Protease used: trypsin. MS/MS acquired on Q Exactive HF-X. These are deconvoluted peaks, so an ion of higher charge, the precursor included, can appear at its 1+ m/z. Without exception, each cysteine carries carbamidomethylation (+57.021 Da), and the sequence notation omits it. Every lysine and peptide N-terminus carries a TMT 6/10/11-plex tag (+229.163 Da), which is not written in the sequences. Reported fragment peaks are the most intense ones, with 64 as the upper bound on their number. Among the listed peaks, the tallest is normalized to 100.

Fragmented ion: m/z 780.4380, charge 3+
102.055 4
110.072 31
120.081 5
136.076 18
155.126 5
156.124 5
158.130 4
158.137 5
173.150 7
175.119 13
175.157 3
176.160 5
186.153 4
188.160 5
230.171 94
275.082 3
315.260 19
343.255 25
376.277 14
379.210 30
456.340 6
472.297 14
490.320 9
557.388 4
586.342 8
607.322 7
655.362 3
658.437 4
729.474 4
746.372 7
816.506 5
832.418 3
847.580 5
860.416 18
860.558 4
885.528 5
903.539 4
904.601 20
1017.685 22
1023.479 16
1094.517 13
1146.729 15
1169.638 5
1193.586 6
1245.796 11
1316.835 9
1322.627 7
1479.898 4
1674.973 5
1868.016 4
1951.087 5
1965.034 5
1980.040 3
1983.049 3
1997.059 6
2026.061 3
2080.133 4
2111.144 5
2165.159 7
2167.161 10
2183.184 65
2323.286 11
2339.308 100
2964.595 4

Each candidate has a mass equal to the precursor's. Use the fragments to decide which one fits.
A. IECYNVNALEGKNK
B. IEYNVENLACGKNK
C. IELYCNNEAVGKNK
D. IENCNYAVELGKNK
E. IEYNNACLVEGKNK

Final answer: D, IENCNYAVELGKNK.

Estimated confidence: 99%
Ion assignments:
2339.308	p
230.171	whole tag
343.255	b1
1017.685	y5
904.601	y4
315.260	a1
860.416	b5
136.076	immonium Y
1023.479	b6
1146.729	y6
376.277	y1
472.297	b2
1094.517	b7
1245.796	y7
490.320	y2
1316.835	y8
586.342	b3
1322.627	b9
746.372	b4
1997.059	y13
1193.586	b8
847.580	y3
1479.898	y9
1868.016	y12
102.055	immonium E
832.418	a5
1980.040	y13-NH3